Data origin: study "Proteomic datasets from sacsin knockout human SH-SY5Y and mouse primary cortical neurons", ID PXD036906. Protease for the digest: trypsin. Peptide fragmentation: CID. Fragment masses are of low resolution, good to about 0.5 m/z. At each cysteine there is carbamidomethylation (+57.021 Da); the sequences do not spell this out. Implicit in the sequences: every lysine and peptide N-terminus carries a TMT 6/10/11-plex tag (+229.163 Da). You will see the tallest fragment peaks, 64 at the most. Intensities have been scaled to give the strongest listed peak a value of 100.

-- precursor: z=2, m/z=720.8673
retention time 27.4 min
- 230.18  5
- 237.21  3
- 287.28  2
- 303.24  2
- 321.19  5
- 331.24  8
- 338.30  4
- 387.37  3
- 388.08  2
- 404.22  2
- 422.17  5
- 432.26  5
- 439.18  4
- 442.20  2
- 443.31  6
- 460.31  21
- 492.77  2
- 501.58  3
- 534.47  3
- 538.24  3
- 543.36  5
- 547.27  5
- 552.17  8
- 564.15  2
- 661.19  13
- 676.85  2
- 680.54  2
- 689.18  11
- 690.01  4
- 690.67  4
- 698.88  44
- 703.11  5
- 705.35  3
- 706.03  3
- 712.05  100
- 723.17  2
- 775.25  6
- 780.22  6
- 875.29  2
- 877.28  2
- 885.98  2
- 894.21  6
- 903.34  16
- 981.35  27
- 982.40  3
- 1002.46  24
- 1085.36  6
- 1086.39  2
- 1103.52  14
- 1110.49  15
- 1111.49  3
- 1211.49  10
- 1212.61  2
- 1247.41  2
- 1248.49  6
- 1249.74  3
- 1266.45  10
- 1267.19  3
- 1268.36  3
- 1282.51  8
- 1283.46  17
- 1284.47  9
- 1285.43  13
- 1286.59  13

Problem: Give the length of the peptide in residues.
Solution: Residues: 11.

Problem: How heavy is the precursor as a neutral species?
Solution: Using (m/z − 1.00728) × 2, the mass is 1439.720 Da.

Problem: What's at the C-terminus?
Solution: Arginine, symbol R.

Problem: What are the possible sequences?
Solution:
* TESNGGQVTYR: confident

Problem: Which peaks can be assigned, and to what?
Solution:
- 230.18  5 [?]
- 237.21  3 [?]
- 287.28  2 [?]
- 303.24  2 [a1]
- 321.19  5 [y2-NH3]
- 331.24  8 [b1]
- 338.30  4 [?]
- 387.37  3 [?]
- 388.08  2 [?]
- 404.22  2 [?]
- 422.17  5 [y3-NH3]
- 432.26  5 [a2]
- 439.18  4 [y3]
- 442.20  2 [b2-H2O]
- 443.31  6 [?]
- 460.31  21 [b2]
- 492.77  2 [?]
- 501.58  3 [?]
- 534.47  3 [?]
- 538.24  3 [y4]
- 543.36  5 [?]
- 547.27  5 [b3]
- 552.17  8 [?]
- 564.15  2 [?]
- 661.19  13 [b4]
- 676.85  2 [?]
- 680.54  2 [?]
- 689.18  11 [?]
- 690.01  4 [?]
- 690.67  4 [?]
- 698.88  44 [?]
- 703.11  5 [?]
- 705.35  3 [y6-H2O]
- 706.03  3 [?]
- 712.05  100 [precursor-H2O++]
- 723.17  2 [?]
- 775.25  6 [b6]
- 780.22  6 [y7]
- 875.29  2 [?]
- 877.28  2 [y8-NH3]
- 885.98  2 [?]
- 894.21  6 [y8]
- 903.34  16 [b7]
- 981.35  27 [y9]
- 982.40  3 [y9 isotope]
- 1002.46  24 [b8]
- 1085.36  6 [b9-H2O]
- 1086.39  2 [?]
- 1103.52  14 [b9]
- 1110.49  15 [y10]
- 1111.49  3 [y10 isotope]
- 1211.49  10 [?]
- 1212.61  2 [?]
- 1247.41  2 [?]
- 1248.49  6 [b10-H2O]
- 1249.74  3 [?]
- 1266.45  10 [b10]
- 1267.19  3 [?]
- 1268.36  3 [?]
- 1282.51  8 [?]
- 1283.46  17 [?]
- 1284.47  9 [?]
- 1285.43  13 [?]
- 1286.59  13 [?]